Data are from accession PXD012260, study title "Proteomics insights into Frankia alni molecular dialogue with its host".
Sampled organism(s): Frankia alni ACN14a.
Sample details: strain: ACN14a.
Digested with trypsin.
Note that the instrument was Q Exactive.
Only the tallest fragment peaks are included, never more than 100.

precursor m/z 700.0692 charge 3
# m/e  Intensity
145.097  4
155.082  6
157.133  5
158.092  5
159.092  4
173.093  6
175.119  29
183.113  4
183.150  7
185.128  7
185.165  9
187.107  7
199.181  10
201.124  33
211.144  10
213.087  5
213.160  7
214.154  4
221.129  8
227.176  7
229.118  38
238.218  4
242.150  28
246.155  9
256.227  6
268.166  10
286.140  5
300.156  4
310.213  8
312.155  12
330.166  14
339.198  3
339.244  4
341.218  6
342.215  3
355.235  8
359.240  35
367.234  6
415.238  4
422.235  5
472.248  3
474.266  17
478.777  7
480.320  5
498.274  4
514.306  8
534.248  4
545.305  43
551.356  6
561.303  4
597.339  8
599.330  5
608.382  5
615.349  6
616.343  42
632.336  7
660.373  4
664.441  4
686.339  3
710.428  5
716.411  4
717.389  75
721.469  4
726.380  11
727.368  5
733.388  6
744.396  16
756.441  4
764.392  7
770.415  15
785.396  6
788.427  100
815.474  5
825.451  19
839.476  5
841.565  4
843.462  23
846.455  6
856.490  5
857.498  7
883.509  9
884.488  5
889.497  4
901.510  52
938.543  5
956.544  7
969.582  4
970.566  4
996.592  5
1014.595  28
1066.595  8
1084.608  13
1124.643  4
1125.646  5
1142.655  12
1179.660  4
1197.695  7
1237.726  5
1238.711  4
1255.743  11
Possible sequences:
1) VETFGPLVLQLLATAADLAR	confident, 99%
PTMs: none
Monoisotopic mass: 2097.1834 Da
Error: +1.1 ppm
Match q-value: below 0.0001
Protein: Phosphotransferase (FRAAL3559, Q0RJV8)
Location: 325-344
Residues whose order the peaks leave open: V1-E2, F4-L7
Fragment matches: 145.10 -> int. AT-CO; 155.08 -> int. GP; 157.13 -> int. LA-CO; 158.09 -> y1-NH3; 173.09 -> int. AT; 175.12 -> y1; 183.15 -> int. PL-CO; 185.13 -> int. LA; 185.17 -> int. LV-CO; 199.18 -> int. LL-CO; 201.12 -> a2; 211.14 -> int. PL; 213.16 -> int. LV; 214.15 -> int. LQ-CO; 227.18 -> int. LL; 229.12 -> b2; 242.15 -> int. LQ; 246.16 -> y2; 268.17 -> int. GPL; 300.16 -> int. ADL; 310.21 -> int. PLV; 312.16 -> b3-H2O; 330.17 -> b3; 341.22 -> int. VLQ; 342.22 -> y3-NH3; 355.24 -> int. LQL; 359.24 -> y3; 367.23 -> int. GPLV; 474.27 -> y4; 545.31 -> y5; 551.36 -> int. PLVLQ; 616.34 -> y6; 664.44 -> int. PLVLQL; 717.39 -> y7; 726.38 -> b7-H2O; 744.40 -> b7; 770.42 -> y8-H2O; 788.43 -> y8; 825.45 -> b8-H2O; 843.46 -> b8; 884.49 -> y9-NH3; 901.51 -> y9; 938.54 -> b9-H2O; 956.54 -> b9; 996.59 -> y10-H2O; 1014.60 -> y10; 1066.60 -> b10-H2O; 1084.61 -> b10; 1124.64 -> y11-H2O; 1125.65 -> y11-H2O M+1; 1142.66 -> y11; 1197.70 -> b11; 1237.73 -> y12-H2O; 1238.71 -> y12-NH3; 1255.74 -> y12